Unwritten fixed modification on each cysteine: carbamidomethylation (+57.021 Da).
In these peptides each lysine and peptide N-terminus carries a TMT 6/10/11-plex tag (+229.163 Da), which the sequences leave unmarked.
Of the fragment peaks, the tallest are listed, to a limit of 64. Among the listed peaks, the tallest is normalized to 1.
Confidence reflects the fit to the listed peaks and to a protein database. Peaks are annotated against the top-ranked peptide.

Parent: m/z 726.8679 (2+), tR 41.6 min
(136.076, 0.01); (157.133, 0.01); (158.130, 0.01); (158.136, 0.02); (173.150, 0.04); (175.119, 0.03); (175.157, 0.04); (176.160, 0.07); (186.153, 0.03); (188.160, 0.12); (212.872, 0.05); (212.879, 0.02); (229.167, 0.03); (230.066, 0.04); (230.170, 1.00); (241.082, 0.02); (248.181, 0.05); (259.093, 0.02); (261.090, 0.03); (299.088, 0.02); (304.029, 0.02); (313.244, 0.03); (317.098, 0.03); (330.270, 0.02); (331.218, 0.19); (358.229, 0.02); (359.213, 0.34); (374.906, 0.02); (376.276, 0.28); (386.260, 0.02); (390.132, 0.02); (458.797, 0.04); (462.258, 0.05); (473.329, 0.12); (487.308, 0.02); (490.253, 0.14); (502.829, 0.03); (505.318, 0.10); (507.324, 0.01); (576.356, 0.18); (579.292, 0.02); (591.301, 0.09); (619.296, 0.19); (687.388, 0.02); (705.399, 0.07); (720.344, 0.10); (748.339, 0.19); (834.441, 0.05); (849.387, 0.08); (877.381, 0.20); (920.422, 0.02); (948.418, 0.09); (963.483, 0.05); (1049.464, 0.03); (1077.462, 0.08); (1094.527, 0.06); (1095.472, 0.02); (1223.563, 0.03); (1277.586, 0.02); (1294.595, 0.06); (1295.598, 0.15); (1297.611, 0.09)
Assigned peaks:
  376.28 y1
  505.32 y2
  576.36 y3
  705.40 y4
  834.44 y5
  963.48 y6
  1094.53 y7
  359.21 b1
  490.25 b2
  619.30 b3
  748.34 b4
  877.38 b5
  948.42 b6
  1077.46 b7
  487.31 y2-18
  687.39 y4-18
  331.22 a1
  462.26 a2
  591.30 a3
  720.34 a4
  849.39 a5
  920.42 a6
  1049.46 a7
  241.08 EE-18 internal
  259.09 EE internal
  261.09 ME internal
  390.13 MEE internal
  230.17 cleaved tag
Possible identities:
1) EMEEEAEK | 99%
Chemical formula: C55[13C]8H103N11[15N]2O23S | Precursor mass error: -0.5 ppm | Backbone bonds with an ion: 7 of 7 | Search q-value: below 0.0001 | Order not fixed by the main ion series: none

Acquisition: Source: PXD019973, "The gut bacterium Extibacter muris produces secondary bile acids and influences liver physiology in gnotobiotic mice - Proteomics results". The sample was prepared from Mus musculus. Sample conditions: material: liver. Digest: trypsin. Mass spectrometer: Q Exactive HF.